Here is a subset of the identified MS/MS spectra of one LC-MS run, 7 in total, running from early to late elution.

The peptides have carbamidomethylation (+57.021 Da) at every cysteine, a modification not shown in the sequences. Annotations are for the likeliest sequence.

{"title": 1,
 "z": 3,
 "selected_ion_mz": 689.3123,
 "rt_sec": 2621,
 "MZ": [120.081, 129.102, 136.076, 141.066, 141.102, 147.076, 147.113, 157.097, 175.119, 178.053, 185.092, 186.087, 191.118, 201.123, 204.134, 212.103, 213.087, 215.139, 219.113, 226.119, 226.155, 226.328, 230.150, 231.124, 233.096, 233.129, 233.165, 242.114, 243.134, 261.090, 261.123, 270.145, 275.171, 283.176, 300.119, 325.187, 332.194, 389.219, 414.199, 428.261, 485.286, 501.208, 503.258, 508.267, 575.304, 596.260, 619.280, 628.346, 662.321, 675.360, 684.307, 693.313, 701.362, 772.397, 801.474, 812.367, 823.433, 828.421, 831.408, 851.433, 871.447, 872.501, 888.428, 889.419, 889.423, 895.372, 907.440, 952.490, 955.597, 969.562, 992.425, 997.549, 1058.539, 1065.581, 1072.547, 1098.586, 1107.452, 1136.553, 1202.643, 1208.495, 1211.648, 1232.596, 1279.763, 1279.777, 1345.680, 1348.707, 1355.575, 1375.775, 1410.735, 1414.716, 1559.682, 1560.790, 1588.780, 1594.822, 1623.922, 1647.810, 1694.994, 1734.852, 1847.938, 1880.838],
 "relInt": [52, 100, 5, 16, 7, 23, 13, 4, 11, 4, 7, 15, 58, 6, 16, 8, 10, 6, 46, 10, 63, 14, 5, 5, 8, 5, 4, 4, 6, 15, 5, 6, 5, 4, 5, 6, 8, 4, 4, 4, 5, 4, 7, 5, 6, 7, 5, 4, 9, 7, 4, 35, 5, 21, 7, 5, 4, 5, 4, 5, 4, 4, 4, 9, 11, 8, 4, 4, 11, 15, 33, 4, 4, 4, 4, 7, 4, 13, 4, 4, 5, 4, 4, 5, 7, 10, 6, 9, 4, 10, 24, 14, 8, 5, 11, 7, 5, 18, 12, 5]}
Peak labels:
| m/z | ion |
|---|---|
| 175.119 | y1 +R |
| 596.260 | y4 +CFN |
| 693.313 | y5 +P |
| 895.372 | y7 +DS |
| 992.425 | y8 +P |
| 1107.452 | y9 +D |
| 1208.495 | y10 +T |
| 1355.575 | y11 +F |
| 1880.838 | y15 |
| 186.087 | b2 +AN |
| 120.081 | imm F |
| 136.076 | imm Y |
Plausible peptides: {"ANPYKHFTDPDSPCFNR": 0.99}
Further peaks fit a co-eluting peptide: SGPKPFSAPKPQTSPSPKPATKKEPALLELEGK, charge 5, m/z 689.39; its peaks: y1 147.113, y2 204.134, b3 242.114, y5 575.304, b7 701.362, b8 772.397, y7 801.474, y9 969.562, b10 997.549, b14 1410.735, b16 1594.822, y15 1623.922

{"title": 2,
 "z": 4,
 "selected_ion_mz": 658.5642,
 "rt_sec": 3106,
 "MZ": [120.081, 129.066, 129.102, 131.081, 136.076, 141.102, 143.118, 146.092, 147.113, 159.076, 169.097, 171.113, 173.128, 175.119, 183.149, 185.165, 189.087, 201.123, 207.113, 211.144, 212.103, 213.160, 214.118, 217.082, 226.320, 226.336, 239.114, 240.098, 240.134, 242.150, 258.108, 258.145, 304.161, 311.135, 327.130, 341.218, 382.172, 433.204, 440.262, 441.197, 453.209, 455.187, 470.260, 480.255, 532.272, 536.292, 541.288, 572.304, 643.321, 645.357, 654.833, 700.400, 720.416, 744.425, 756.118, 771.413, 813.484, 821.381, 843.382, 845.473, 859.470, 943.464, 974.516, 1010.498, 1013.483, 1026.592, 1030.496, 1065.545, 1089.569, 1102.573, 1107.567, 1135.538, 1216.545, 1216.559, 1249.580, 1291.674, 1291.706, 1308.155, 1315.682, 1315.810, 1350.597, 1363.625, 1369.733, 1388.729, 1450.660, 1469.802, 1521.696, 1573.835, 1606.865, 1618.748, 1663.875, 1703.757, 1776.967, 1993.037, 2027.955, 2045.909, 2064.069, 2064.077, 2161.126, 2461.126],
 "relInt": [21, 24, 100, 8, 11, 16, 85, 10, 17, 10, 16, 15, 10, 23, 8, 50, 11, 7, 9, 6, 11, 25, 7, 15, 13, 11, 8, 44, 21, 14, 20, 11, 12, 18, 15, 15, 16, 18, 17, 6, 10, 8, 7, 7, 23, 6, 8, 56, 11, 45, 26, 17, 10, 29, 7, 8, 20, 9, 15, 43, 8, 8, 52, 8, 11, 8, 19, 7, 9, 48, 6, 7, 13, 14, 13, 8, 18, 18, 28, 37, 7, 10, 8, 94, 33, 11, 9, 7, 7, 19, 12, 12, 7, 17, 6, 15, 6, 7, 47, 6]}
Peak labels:
| m/z | ion |
|---|---|
| 175.119 | y1 +R |
| 480.255 | y4 +SAF |
| 643.321 | y5 +Y |
| 771.413 | y6 +K |
| 943.464 | y8 +GD |
| 1030.496 | y9 +S |
| 1216.559 | y11 +GE |
| 1363.625 | y12 +F |
| 1450.660 | y13 +S |
| 1521.696 | y14 +A |
| 1618.748 | y15 +P |
| 2045.909 | y19 |
| 2461.126 | y23 |
| 171.113 | b2 +GI |
| 258.145 | b3 +S |
| 1013.483 | b10 |
| 240.134 | b3-H2O |
| 143.118 | a2 |
| 120.081 | imm F |
| 136.076 | imm Y |
Plausible peptides: {"GISAEKPSENPASFGESGDKYSAFR": 0.99}
Further peaks fit a co-eluting peptide: VLQETVLVEER, charge 2, m/z 657.87; its peaks: b2 213.160, y2 304.161, b3 341.218, y3 433.204, b4 470.260, y4 532.272, y5 645.357, y6 744.425, y7 845.473, y8 974.516, y9 1102.573

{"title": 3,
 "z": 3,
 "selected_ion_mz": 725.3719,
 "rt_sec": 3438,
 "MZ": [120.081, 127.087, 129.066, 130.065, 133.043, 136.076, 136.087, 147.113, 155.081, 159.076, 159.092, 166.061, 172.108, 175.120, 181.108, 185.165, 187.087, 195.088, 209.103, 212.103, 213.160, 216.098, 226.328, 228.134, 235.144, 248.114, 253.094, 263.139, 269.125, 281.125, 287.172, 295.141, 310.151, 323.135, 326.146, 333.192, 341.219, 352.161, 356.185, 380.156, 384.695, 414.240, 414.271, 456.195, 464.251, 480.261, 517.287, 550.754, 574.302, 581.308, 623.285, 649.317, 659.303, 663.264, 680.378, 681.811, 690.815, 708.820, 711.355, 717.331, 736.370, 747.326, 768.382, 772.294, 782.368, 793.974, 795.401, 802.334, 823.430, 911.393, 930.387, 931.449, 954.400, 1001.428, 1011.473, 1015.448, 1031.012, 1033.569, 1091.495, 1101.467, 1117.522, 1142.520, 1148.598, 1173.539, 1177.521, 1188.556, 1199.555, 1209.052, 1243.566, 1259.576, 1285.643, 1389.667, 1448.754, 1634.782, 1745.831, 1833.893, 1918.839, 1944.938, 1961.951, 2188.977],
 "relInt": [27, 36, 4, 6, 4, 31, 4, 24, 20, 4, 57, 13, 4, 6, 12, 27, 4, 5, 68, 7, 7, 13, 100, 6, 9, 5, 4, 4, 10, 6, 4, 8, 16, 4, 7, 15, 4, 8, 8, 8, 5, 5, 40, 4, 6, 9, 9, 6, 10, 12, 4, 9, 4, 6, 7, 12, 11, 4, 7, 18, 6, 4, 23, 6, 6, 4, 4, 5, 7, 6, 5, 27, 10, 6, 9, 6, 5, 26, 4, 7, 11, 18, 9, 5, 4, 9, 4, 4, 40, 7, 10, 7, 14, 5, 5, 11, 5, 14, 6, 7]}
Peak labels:
| m/z | ion |
|---|---|
| 175.120 | y1 +R |
| 823.430 | y6 |
| 1033.569 | y8 +PI |
| 517.287 | y8²⁺ |
| 1148.598 | y9 +D |
| 1285.643 | y10 +H |
| 736.370 | y11²⁺ +W |
| 1833.893 | y14 +AQY |
| 1961.951 | y15 +Q |
| 1031.012 | y16²⁺ +V |
| 213.160 | b2 +LV |
| 341.219 | b3 +Q |
| 1745.831 | y13-NH3 |
| 1944.938 | y15-NH3 |
| 185.165 | a2 |
| 136.076 | imm Y |
| 159.092 | imm W |
Plausible peptides: {"LVQAQYWHDPIKEEVYR": 0.99}
Further peaks fit a co-eluting peptide: GPNGASAGVAAQHSQCFAAWYGHCPGLK, charge 4, m/z 725.58; its peaks: y1 147.113, b2 155.081, b3 269.125, b4 326.146, y4 414.271, y5 574.302, y7 768.382, y8 931.449, y9 1117.522, y10 1188.556, y16 1918.839, y19 2188.977

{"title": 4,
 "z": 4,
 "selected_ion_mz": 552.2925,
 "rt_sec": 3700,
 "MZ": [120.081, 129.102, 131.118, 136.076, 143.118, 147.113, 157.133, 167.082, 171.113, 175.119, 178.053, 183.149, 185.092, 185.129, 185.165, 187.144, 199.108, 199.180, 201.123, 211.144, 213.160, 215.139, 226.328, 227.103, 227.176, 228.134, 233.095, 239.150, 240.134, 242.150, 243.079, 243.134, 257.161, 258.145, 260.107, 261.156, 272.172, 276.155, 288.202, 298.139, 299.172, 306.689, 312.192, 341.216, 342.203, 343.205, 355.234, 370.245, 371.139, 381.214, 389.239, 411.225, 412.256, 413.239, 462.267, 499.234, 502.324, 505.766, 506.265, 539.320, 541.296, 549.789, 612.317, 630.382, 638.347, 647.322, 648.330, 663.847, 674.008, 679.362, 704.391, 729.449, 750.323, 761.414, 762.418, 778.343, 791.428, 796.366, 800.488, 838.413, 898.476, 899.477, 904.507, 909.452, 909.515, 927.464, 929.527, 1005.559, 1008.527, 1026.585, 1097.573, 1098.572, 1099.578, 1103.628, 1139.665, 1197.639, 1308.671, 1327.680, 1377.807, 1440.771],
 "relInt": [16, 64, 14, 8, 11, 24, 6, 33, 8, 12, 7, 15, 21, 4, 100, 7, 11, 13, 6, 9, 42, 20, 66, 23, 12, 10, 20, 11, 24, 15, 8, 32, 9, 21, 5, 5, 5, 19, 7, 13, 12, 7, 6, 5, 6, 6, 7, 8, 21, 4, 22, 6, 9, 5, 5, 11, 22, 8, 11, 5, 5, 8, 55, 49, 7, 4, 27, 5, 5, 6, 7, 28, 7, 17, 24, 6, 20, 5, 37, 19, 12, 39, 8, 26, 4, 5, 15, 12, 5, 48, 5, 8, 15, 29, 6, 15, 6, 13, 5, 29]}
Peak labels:
| m/z | ion |
|---|---|
| 147.113 | y1 +K |
| 261.156 | y3 +GG |
| 704.391 | y7 |
| 791.428 | y8 +S |
| 904.507 | y9 +I |
| 1005.559 | y10 +T |
| 242.150 | b2 +LQ |
| 299.172 | b3 +G |
| 129.102 | y1-H2O |
| 120.081 | imm F |
Plausible peptides: {"LQGGKDFNMPLTISSLKDGGK": 0.90}
Further peaks fit a co-eluting peptide: EMQKLPEAVQLIEK, charge 3, m/z 552.64; its peaks: y2 276.155, y3 389.239, y4 502.324, y5 630.382, y6 729.449, y7 800.488, b8 927.464, y8 929.527, y9 1026.585, y10 1139.665

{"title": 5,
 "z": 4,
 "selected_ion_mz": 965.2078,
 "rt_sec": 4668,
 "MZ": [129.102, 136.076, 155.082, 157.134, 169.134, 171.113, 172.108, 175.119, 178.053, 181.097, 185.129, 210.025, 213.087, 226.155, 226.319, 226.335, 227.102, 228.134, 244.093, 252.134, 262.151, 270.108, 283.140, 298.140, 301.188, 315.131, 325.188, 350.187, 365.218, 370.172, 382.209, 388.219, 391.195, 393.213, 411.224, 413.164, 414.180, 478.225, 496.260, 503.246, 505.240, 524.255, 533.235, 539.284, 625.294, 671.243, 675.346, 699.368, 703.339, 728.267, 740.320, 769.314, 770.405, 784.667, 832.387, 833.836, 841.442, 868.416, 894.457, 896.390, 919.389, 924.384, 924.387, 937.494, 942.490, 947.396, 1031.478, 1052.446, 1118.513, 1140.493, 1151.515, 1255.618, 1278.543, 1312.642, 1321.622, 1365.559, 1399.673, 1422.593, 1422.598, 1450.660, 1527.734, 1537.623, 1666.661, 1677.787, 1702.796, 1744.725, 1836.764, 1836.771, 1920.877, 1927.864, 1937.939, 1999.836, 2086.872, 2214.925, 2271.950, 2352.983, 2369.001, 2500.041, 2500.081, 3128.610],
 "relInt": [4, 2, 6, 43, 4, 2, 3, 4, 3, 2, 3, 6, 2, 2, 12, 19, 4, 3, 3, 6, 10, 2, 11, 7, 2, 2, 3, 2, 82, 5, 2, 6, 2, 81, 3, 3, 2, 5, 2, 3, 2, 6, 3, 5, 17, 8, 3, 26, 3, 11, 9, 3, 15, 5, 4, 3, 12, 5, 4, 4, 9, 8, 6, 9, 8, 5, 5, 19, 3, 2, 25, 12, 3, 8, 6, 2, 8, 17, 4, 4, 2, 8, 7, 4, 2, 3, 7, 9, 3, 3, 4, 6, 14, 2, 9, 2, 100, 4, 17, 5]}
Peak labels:
| m/z | ion |
|---|---|
| 301.188 | y3 +GPK |
| 388.219 | y4 +S |
| 503.246 | y5 +D |
| 699.368 | y7 +PV |
| 350.187 | y7²⁺ |
| 770.405 | y8 +A |
| 841.442 | y9 +A |
| 942.490 | y10 +T |
| 1255.618 | y13 +PDT |
| 1312.642 | y14 +G |
| 1399.673 | y15 +S |
| 1527.734 | y16 +Q |
| 1937.939 | y20 |
| 671.243 | b6 |
| 728.267 | b7 +G |
| 413.164 | b8²⁺ +P |
| 924.387 | b9 +V |
| 1052.446 | b10 +Q |
| 1151.515 | b11 +V |
| 1321.622 | b13 +VA |
| 1450.660 | b14 +E |
| 1677.787 | b16 +NL |
| 1920.877 | b18 +DQ |
| 129.102 | y1-H2O |
| 226.155 | y2-H2O |
| 896.390 | a9 |
| 270.108 | int. GPD |
| 298.140 | int. PEA |
| 315.131 | int. AEN |
| 325.188 | int. PVQ |
| 370.172 | int. QSGP |
| 382.209 | int. GPVQ |
| 411.224 | int. PEAL |
| 539.284 | int. PEALQ |
Plausible peptides: {"HSEEGMGPVQVVAENLDQPEALQSGPDTTAAPVDSGPK": 0.99}

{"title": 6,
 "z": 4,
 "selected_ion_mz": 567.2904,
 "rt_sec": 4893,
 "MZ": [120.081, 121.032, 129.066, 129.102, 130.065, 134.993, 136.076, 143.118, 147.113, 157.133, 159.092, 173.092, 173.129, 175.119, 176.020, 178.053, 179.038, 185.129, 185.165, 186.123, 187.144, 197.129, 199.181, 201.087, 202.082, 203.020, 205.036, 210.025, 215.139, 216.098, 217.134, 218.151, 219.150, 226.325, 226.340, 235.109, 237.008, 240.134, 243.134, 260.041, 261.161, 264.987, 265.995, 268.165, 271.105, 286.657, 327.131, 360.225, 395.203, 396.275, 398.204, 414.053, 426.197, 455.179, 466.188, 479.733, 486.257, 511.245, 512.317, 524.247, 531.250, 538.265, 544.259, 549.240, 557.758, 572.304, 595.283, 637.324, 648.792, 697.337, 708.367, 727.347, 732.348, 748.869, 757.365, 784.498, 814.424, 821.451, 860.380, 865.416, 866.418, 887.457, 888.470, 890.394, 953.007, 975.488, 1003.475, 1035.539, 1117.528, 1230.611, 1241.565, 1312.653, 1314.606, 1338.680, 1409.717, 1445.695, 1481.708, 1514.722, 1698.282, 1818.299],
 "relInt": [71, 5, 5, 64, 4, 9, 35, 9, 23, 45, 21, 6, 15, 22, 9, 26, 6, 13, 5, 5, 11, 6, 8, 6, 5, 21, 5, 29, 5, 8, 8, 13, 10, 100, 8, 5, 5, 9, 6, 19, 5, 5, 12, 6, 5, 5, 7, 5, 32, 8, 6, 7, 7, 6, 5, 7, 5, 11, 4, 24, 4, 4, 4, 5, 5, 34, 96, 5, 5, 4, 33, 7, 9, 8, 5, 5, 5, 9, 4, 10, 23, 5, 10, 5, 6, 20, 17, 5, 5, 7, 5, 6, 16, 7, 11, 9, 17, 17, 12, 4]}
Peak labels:
| m/z | ion |
|---|---|
| 175.119 | y1 +R |
| 395.203 | y3 +GY |
| 524.247 | y4 +E |
| 595.283 | y5 +A |
| 708.367 | y6 +I |
| 821.451 | y7 +L |
| 860.380 | b7 |
| 1117.528 | b9 +KE |
| 1230.611 | b10 +I |
| 1445.695 | b12 +SQ |
| 240.134 | b2-H2O |
| 727.347 | b6-H2O |
| 486.257 | int. LDKE |
| 136.076 | imm Y |
Plausible peptides: {"EKQDMLDKEISQLIAEGYR": 0.99}

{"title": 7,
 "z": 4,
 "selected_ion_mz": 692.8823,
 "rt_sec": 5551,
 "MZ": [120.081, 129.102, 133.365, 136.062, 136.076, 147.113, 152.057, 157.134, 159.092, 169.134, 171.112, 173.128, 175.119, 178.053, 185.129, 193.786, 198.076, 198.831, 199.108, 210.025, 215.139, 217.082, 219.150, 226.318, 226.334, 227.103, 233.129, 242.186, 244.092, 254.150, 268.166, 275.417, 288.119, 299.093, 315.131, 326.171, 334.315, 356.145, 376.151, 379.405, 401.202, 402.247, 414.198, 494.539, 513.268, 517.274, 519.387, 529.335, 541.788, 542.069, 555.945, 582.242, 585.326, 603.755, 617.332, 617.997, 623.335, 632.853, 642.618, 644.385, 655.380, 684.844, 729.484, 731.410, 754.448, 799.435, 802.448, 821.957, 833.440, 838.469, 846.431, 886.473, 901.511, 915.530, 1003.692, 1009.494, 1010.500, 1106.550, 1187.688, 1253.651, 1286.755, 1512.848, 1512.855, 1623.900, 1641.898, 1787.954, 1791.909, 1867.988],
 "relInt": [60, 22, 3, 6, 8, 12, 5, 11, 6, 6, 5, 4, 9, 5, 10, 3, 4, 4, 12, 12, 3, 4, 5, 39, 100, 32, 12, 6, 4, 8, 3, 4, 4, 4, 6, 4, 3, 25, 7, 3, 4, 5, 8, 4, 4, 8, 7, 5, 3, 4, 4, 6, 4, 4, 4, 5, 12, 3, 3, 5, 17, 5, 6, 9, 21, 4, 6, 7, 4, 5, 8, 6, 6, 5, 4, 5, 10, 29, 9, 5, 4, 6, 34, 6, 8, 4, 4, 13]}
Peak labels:
| m/z | ion |
|---|---|
| 147.113 | y1 +K |
| 729.484 | y6 |
| 1187.688 | y10 |
| 1286.755 | y11 +V |
| 1512.855 | y13 +PE |
| 1641.898 | y14 +E |
| 1867.988 | y16 +PE |
| 623.335 | y16³⁺ |
| 242.186 | b2 +IK |
| 655.380 | b6 |
| 754.448 | b7 +V |
| 901.511 | b8 +F |
| 129.102 | y1-H2O |
| 1623.900 | y14-H2O |
| 315.131 | int. NEA |
| 326.171 | int. PEV |
| 356.145 | int. PEE |
| 414.198 | int. NEAV |
| 582.242 | int. PEEPE |
| 120.081 | imm F |
Plausible peptides: {"IKNEAVVFPEEPEVSEELKDLILK": 0.90}
Further peaks fit a co-eluting peptide: ALSEIAGITLPYDTLDQVR, charge 3, m/z 692.37; its peaks: y1 175.119, b2 185.129, b4 401.202, y3 402.247, y4 517.274, b6 585.326, y7 846.431, y8 1009.494, y9 1106.550

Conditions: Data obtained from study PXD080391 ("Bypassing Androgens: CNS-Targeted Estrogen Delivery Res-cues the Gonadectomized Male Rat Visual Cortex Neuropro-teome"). The sample is from Rattus norvegicus. The sample: strain: Brown Norway; material: visual cortex. enzyme=trypsin. The experiment used Orbitrap Exploris 480 as its mass spectrometer.